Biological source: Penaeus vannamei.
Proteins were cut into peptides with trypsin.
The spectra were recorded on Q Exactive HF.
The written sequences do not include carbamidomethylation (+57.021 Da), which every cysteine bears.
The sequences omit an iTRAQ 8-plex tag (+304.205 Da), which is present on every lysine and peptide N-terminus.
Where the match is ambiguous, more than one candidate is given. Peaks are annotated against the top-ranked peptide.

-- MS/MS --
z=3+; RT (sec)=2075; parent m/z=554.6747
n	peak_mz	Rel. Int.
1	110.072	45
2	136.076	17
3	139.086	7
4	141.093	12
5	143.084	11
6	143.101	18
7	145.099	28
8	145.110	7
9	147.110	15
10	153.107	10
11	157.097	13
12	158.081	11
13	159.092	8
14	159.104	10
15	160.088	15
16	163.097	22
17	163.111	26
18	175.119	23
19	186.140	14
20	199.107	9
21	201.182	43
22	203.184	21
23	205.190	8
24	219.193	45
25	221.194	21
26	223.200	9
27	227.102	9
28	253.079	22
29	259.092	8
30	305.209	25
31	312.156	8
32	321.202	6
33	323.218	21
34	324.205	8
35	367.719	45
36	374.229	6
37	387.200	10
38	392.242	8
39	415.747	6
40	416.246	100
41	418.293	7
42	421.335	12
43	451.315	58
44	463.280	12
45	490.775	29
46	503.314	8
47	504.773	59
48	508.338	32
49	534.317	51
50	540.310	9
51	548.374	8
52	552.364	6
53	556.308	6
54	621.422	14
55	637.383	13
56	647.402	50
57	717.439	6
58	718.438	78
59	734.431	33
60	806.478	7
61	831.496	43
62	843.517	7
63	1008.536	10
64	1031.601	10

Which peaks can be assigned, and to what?
451.315: y1; 508.338: y2; 637.383: y3; 734.431: y4; 367.719: y4(2+); 416.246: y5(2+); 392.242: b1; 463.280: b2; 534.317: b3; 647.402: b4; 718.438: b5

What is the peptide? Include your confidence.
SAALALPPEGK - firm, 99%